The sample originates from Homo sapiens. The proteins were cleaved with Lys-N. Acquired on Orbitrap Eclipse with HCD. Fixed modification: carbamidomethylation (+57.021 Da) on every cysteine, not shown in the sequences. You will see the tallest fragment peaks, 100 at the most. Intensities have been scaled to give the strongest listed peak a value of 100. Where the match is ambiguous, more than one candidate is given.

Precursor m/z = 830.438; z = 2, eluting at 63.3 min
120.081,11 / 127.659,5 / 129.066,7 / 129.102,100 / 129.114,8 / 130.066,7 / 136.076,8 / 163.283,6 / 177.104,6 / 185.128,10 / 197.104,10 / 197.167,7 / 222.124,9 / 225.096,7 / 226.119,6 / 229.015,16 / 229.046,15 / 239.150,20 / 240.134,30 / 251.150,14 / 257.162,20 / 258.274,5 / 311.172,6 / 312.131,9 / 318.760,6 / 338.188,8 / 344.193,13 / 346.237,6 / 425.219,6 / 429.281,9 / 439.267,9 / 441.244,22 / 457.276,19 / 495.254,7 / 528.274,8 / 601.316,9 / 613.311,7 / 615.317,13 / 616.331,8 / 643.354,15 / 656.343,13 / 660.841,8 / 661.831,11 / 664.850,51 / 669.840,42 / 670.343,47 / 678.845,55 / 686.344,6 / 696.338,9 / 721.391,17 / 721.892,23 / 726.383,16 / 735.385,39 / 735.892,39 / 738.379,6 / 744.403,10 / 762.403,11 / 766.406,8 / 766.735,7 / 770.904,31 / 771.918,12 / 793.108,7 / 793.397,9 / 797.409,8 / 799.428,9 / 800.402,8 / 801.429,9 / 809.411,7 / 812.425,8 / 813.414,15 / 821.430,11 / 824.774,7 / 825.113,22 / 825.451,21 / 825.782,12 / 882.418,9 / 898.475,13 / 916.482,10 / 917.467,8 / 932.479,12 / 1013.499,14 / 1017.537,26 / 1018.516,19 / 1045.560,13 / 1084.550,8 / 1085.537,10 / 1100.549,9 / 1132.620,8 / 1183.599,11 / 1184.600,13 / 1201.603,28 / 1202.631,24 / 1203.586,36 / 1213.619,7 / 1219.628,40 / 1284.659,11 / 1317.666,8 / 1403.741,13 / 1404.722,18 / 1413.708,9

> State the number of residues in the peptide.
Residues: 15.

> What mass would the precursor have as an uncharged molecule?
That works out to 1658.861 Da: (m/z − 1.00728) × 2.

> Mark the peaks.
[(441.24, "y4"), (528.27, "y5"), (615.32, "y6"), (916.48, "y9"), (1017.54, "y10"), (1203.59, "y11"), (1403.74, "y13"), (766.41, "y14++"), (257.16, "b2"), (344.19, "b3"), (457.28, "b4"), (643.35, "b5"), (744.40, "b6"), (932.48, "b8"), (1045.56, "b9"), (1132.62, "b10"), (1219.63, "b11"), (678.85, "b12++"), (735.39, "b13++"), (770.90, "b14++"), (898.48, "y9-H2O"), (239.15, "b2-H2O"), (240.13, "b2-NH3"), (439.27, "b4-H2O"), (726.38, "b6-H2O"), (813.41, "b7-H2O"), (1201.60, "b11-H2O"), (601.32, "b11-H2O++"), (669.84, "b12-H2O++"), (670.34, "b12-NH3++"), (762.40, "b14-NH3++"), (429.28, "a4"), (821.43, "p-H2O++"), (185.13, "internal LA"), (197.10, "internal SH-CO"), (225.10, "internal SH"), (251.15, "internal HL"), (312.13, "internal SSH"), (735.89, "b13++ 13C")]

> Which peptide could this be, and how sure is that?
KQSIWTSTISSHLAT 0.99

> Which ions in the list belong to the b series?
b2, b3, b4, b5, b6, b8, b9, b10, b11, b12, b13 and b14.